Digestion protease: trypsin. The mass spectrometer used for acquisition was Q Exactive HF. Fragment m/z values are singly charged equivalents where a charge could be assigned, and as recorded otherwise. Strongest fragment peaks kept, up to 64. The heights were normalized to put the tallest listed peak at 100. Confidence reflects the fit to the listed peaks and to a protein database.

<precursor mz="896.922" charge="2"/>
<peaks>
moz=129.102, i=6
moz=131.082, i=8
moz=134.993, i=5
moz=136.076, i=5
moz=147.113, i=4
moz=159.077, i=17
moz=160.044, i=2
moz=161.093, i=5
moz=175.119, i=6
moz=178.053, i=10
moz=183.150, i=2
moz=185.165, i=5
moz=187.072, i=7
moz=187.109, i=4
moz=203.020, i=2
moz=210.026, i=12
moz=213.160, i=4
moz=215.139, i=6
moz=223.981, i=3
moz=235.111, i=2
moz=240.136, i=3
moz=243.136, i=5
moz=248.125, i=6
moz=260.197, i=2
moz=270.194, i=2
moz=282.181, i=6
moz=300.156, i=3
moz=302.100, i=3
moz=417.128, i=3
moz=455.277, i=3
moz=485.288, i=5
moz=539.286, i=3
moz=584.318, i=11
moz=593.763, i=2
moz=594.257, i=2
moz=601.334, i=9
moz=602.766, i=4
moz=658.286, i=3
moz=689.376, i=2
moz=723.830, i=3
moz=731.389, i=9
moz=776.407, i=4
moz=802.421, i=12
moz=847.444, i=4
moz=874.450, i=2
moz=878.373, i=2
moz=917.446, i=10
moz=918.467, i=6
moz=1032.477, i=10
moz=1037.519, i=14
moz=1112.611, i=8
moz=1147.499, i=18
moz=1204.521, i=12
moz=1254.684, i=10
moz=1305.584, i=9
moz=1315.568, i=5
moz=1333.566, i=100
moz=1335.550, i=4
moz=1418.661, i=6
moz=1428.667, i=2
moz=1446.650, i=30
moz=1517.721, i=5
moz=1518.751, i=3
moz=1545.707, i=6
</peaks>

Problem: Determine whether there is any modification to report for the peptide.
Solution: No, there is none to report.

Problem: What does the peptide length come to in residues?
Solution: 17 amino acid residues.

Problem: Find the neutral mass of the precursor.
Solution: First m/z − 1.00728, then × 2: 1791.829 Da.

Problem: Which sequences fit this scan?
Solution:
1. RLGQEFADDDGELVSAA	99%

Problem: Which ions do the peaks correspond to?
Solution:
131.082 internal SA-CO
159.077 internal SA
161.093 y2+
185.165 internal LV-CO
187.072 internal AD
187.109 internal VS
213.160 internal LV
215.139 internal EL-CO
243.136 internal EL
248.125 y3+
270.194 b2+
300.156 internal GEL
302.100 internal ADD
417.128 internal ADDD
455.277 b4+
584.318 b5+
593.763 b11-H2O++
594.257 b11-NH3++
602.766 b11++
658.286 b12-H2O++
723.830 b13++
731.389 b6+
802.421 b7+
917.446 b8+
1032.477 b9+
1147.499 b10+
1204.521 b11+
1315.568 b12-H2O+
1333.566 b12+
1418.661 a13+
1446.650 b13+
1517.721 a14+
1545.707 b14+

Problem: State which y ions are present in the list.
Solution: y2 and y3.